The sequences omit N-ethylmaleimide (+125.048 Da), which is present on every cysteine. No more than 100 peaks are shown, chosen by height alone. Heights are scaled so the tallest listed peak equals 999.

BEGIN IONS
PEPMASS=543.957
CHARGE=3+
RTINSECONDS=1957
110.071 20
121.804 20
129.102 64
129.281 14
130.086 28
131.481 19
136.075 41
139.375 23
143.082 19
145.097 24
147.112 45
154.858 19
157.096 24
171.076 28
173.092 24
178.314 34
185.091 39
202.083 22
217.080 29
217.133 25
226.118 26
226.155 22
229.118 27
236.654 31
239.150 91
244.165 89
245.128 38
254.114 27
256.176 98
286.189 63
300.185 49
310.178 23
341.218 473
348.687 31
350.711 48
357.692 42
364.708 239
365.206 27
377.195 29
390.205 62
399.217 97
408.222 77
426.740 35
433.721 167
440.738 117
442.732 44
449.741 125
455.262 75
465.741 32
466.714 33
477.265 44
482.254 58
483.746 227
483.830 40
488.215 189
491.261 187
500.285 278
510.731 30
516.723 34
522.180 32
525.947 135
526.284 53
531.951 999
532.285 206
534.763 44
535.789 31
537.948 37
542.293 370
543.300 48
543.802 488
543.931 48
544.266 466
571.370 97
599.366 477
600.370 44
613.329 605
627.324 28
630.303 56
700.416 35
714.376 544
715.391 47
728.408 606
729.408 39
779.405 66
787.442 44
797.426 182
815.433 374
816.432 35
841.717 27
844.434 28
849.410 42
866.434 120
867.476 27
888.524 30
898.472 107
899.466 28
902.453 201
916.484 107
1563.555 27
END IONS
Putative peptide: VRPFVESTTASNPPK (99%)
Mods: none | Elemental formula: C72H116N20O23 | Monoisotopic mass: 1628.8522 Da | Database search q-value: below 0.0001 | Termini: one end was not made by the enzyme | Residues whose order the peaks leave open: V1-R2, P3-V5
Peak identities: b6 728.408, y6 613.329, y7 714.376, b5 599.366, y3 341.218, b7 815.433, y5 542.293, b6++ 364.708, y9 902.453, b7-H2O 797.426, b8-H2O++ 449.741, b8-H2O 898.472, b8 916.484, b2 256.176, b7-H2O++ 399.217, a5 571.370, b2-NH3 239.150, y2 244.165, b7++ 408.222, y4 455.262, y1-H2O 129.102, b5++ 300.185, y5 M+1 543.300, y1 147.112, b5 M+1 600.370, a7 787.442, y7++ 357.692, b6 M+1 729.408, internal PF 245.128, b7 M+1 816.432, a6 700.416, b10-H2O++ 535.789, y7-H2O++ 348.687, internal ES 217.080, y1-NH3 130.086, internal VE 229.118, b6++ M+1 365.206, internal PF-CO 217.133, internal TA-CO 145.097, internal TA 173.092, y2-H2O 226.155, internal SN 202.083

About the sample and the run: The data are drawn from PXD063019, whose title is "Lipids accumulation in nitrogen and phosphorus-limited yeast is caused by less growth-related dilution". Species in the dataset: Yarrowia lipolytica and Rhodotorula toruloides. The sample: strain: IFO0880; material: cells; method: label-free data-dependent acquisition, Orbitrap Fusion Lumos. The proteins were cleaved with trypsin. Fragmentation technique: HCD.